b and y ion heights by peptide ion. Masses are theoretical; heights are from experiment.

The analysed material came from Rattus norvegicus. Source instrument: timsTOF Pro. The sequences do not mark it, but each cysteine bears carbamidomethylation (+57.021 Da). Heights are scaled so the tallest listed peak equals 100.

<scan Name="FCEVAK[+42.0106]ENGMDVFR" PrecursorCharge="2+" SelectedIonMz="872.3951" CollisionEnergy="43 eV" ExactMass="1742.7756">
<m_z>308.106 322.187 421.256 437.149 536.217 536.283 607.254 667.323 724.345 777.360 838.388 906.403 967.430 1137.536 1208.573 1307.641 1436.684</m_z>
<I>33.6 20.8 30.5 100.0 45.2 13.1 50.6 21.6 58.3 28.6 49.0 19.3 31.3 18.2 22.8 21.2 7.0</I>
<annotation>"b2" "y2" "y3" "b3" "b4" "y4" "b5" "y5" "y6" "b6" "y7" "b7" "y8" "y9" "y10" "y11" "y12"</annotation>
</scan>

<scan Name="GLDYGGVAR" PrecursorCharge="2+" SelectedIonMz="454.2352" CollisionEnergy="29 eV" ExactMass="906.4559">
<m_z>246.156 286.140 402.246 459.267 622.331 662.314 733.352 737.358</m_z>
<I>36.4 15.5 23.2 61.8 100.0 22.3 44.6 87.3</I>
<annotation>"y2" "b3" "y4" "y5" "y6" "b7" "b8" "y7"</annotation>
</scan>

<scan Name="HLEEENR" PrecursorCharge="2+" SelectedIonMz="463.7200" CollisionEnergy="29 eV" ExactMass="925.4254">
<m_z>251.150 289.162 380.193 418.204 509.235 547.247 638.278 676.290 752.321 789.374</m_z>
<I>18.7 4.2 4.7 20.2 5.4 11.7 5.7 100.0 3.3 66.9</I>
<annotation>"b2" "y2" "b3" "y3" "b4" "y4" "b5" "y5" "b6" "y6"</annotation>
</scan>

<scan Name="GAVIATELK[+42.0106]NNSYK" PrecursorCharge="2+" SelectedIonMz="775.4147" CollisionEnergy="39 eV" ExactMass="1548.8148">
<m_z>228.134 310.176 341.218 397.208 412.255 511.251 513.303 625.294 642.346 755.430 795.400 908.484 925.535 1037.526 1039.578 1138.574 1209.611 1322.695</m_z>
<I>24.4 36.0 100.0 34.0 35.6 10.8 38.4 65.6 29.2 22.4 28.0 23.2 15.6 48.8 20.4 18.8 32.4 13.2</I>
<annotation>"b3" "y2" "b4" "y3" "b5" "y4" "b6" "y5" "b7" "b8" "y6" "y7" "b9" "y8" "b10" "y9" "y10" "y11"</annotation>
</scan>

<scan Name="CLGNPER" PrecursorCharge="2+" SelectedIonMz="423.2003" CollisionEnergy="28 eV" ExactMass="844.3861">
<m_z>274.122 304.162 331.143 401.214 445.186 515.257 572.279 685.363</m_z>
<I>2.1 8.0 5.5 13.6 0.9 9.1 100.0 22.4</I>
<annotation>"b2" "y2" "b3" "y3" "b4" "y4" "y5" "y6"</annotation>
</scan>